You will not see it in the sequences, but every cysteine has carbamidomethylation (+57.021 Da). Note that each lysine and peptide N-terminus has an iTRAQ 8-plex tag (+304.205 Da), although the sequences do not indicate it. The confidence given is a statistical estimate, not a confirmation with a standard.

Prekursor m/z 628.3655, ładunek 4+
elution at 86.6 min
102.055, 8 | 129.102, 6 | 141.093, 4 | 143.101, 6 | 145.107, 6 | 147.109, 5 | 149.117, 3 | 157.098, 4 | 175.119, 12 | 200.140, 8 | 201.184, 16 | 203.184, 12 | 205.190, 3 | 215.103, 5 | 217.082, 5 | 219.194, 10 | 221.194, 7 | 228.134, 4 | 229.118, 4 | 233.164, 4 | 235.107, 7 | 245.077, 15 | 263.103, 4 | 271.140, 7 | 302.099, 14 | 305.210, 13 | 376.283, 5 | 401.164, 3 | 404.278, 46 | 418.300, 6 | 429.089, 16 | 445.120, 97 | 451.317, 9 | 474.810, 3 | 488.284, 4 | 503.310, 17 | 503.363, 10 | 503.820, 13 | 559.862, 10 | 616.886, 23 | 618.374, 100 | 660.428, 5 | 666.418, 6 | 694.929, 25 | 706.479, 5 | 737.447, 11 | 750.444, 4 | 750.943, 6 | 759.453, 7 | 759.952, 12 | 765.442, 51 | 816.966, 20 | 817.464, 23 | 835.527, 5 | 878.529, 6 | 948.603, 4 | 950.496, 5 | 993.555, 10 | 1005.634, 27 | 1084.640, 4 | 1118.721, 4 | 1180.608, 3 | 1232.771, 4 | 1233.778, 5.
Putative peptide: VVDFIDEGVNIGLEVKR
Match probability: 0.99
Modified residues: only the fixed ones
Theoretical neutral mass: 2509.4365 Da
Precursor mass error: -1.5 ppm
Matched intensity: 67%
Bonds covered: 14 of 16
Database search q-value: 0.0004
Neutral mass: 2509.433 Da
Order taken from the database: V2-D3, V15-K16
Annotation: 102.055 Imm-E, 129.102 GV-CO internal, 157.098 GV internal, 175.119 y1, 200.140 NI-CO internal, 215.103 VD internal, 217.082 DE-CO internal, 228.134 NI internal, 229.118 ID internal, 235.107 DF-CO internal, 245.077 DE internal, 263.103 DF internal, 271.140 GVN internal, 302.099 DEG internal, 305.210 tag ion, 376.283 a1, 401.164 DEGV internal, 404.278 b1, 474.810 y5++, 559.862 y7++, 616.886 y8++, 618.374 b3, 666.418 y9++, 694.929 y10++, 706.479 y3, 737.447 a4, 750.444 y11-H2O++, 750.943 y11-NH3++, 759.453 y11++, 759.952 y11++ iso1, 765.442 b4, 816.966 y12++, 817.464 y12++ iso1, 835.527 y4, 878.529 b5, 948.603 y5, 993.555 b6, 1005.634 y6, 1118.721 y7, 1232.771 y8, 1233.778 y8 iso1

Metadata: The sample is from Rattus rattus. Experimental condition: material: INS-1E insulinoma cells; strain: INS-1E. Proteins were cut into peptides with trypsin. Acquisition: HCD on LTQ Orbitrap Velos.